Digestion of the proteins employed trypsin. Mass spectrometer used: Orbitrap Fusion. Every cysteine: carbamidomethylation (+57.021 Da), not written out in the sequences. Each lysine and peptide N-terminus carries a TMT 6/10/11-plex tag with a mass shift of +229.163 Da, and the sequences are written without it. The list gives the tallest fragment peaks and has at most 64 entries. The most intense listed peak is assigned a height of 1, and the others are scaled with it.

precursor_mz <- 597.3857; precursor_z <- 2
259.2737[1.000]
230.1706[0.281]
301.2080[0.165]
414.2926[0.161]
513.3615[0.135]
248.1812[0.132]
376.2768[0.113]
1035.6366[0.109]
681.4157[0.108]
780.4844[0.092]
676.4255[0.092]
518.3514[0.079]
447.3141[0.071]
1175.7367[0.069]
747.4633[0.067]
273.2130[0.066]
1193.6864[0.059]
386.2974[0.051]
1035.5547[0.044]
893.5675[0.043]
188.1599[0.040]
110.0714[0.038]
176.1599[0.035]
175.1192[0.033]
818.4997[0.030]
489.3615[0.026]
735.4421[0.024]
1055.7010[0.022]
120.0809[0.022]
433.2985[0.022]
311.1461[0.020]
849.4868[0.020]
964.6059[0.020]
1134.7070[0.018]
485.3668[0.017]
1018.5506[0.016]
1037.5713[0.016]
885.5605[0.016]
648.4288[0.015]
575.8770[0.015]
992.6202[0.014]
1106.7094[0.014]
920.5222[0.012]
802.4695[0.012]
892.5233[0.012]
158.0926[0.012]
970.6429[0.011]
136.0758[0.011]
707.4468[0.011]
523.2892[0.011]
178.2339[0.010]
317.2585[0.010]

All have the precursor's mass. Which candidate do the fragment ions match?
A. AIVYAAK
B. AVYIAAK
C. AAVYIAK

A.

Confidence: probable
Alternatives: ALVYAAK: outside chance
Fragment ions (best match): [(136.0758, "imm Y"), (230.1706, "whole tag"), (273.2130, "a_1"), (301.2080, "b_1"), (376.2768, "y_1"), (386.2974, "a_2"), (414.2926, "b_2"), (447.3141, "y_2"), (485.3668, "a_3"), (513.3615, "b_3"), (518.3514, "y_3"), (648.4288, "a_4"), (676.4255, "b_4"), (681.4157, "y_4"), (747.4633, "b_5"), (780.4844, "y_5"), (818.4997, "b_6"), (893.5675, "y_6")]